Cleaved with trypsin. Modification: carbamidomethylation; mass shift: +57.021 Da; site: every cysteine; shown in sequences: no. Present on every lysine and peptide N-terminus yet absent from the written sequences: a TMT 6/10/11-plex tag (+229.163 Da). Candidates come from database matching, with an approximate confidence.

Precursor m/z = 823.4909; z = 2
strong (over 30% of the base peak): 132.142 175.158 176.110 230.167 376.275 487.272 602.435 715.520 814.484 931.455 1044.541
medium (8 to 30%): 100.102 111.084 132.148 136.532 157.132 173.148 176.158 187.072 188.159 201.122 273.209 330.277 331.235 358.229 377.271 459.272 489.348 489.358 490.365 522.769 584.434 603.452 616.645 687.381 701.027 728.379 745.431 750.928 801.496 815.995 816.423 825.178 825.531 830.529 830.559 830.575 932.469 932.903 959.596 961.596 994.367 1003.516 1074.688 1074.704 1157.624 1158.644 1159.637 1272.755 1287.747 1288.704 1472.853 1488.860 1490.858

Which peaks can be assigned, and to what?
* 376.28 = y1
* 489.36 = y2
* 602.44 = y3
* 715.52 = y4
* 830.56 = y5
* 959.60 = y6
* 358.23 = b2
* 487.27 = b3
* 687.38 = b5
* 816.42 = b6
* 931.46 = b7
* 1044.54 = b8
* 1157.62 = b9
* 584.43 = y3-H2O
* 273.21 = a1
* 459.27 = a3
* 814.48 = precursor-H2O^2

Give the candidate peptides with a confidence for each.
1. AGESLEDIILK (prob. 99%)

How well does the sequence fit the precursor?
The theoretical value, m/z 823.4925, yields a relative error of -1.9 ppm.

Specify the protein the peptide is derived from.
LysM domain-containing protein (HaLaN_08289, A0A699Z001, Haematococcus lacustris), residues 45 to 55.

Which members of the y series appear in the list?
y1, y2, y3, y4, y5 and y6.

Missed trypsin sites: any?
There are none.